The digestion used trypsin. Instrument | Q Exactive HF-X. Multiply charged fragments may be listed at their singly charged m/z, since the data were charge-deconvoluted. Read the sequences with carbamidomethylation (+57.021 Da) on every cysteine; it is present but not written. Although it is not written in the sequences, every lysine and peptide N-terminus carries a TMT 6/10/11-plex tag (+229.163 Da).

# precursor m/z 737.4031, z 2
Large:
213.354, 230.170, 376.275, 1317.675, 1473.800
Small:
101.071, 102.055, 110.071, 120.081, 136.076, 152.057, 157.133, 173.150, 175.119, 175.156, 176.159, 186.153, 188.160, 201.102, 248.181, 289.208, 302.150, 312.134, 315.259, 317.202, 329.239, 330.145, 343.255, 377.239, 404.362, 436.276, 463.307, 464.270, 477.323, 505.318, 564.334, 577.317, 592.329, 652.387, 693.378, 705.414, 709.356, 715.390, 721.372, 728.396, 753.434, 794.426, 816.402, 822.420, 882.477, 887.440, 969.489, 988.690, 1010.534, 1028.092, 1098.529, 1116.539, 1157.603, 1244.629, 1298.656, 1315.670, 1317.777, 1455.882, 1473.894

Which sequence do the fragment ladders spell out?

At charge 2+, a precursor m/z of 737.4031 gives a neutral mass of 1472.792 Da.

Reading the y ions from the C-terminus, with water plus a proton (19.018) as the start:
y1 376.275: +357.257 = K(+229.16)
y2 505.318: +129.043 = E
y3 652.387: +147.069 = F
y4 753.434: +101.047 = T
y5 882.477: +129.043 = E
y6 1010.534: +128.057 = Q
y7 1157.603: +147.069 = F
What is left from the last y ion to MH+: 316.20 = S with the terminal +229.16

b ladder as read from the N-terminus, with a proton (1.007) as the base:
b1 317.202: +316.195 = S with the terminal +229.16
b2 464.270: +147.068 = F
b3 592.329: +128.059 = Q
b4 721.372: +129.043 = E
b5 822.420: +101.048 = T
b6 969.489: +147.069 = F
b7 1098.529: +129.040 = E
Last b ion to whole peptide (MH+, less water): 357.26 = K(+229.16)

SFQETFEK, calculated mass 1472.792 Da, is the peptide that was matched.

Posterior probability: 99%
Marked peaks:
376.275: y1
505.318: y2
652.387: y3
753.434: y4
882.477: y5
1010.534: y6
1157.603: y7
317.202: b1
464.270: b2
592.329: b3
721.372: b4
822.420: b5
969.489: b6
1098.529: b7
289.208: a1
436.276: a2
564.334: a3
693.378: a4
794.426: a5
728.396: precursor-H2O++
1473.800: precursor
101.071: imm Q
102.055: imm E
120.081: imm F
230.170: tag ion